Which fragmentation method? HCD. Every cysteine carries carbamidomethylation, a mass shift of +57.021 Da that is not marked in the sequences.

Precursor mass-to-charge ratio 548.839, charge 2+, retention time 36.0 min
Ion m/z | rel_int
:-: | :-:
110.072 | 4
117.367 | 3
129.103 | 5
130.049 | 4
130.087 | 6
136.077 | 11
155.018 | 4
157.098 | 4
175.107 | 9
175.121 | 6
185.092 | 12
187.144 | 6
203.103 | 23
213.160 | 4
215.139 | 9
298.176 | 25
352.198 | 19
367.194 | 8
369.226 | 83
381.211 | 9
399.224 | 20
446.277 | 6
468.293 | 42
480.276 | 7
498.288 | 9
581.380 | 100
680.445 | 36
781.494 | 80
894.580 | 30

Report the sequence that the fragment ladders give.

Precursor m/z 548.839 at 2+ works out to 1095.663 Da neutral mass.

y fragments, read from the C-terminus, starting with one water and one proton (19.018):
y1 175.121: +156.103 = R
y3 369.226: +194.105 = a mass that would fit P + P
y4 468.293: +99.067 = V
y5 581.380: +113.087 = L/I
y6 680.445: +99.065 = V
y7 781.494: +101.049 = T
y8 894.580: +113.086 = L/I
Delta (MH+ - last y): 202.09 = a gap, perhaps A + M, or T + T

Sequence with mass gaps: [202.09]LTVLV[194.105]R. Any L could be I.

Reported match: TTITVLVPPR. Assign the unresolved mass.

- TT: calculated 202.095, observed 202.09
- PP: calculated 194.106, observed 194.105
The whole peptide comes to 1095.665 Da, against 1095.663 measured.

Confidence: 99%
Peak labels: y5+ (581.380), y3+ (369.226), y7+ (781.494), y4+ (468.293), y6+ (680.445), y8+ (894.580), b3-H2O+ (298.176), b2+ (203.103), b4-H2O+ (399.224), y3-NH3+ (352.198), b2-H2O+ (185.092), a2+ (175.107), b5-H2O+ (498.288), internal-TI (215.139), y1+ (175.121), internal-TI-CO (187.144), internal-VL (213.160)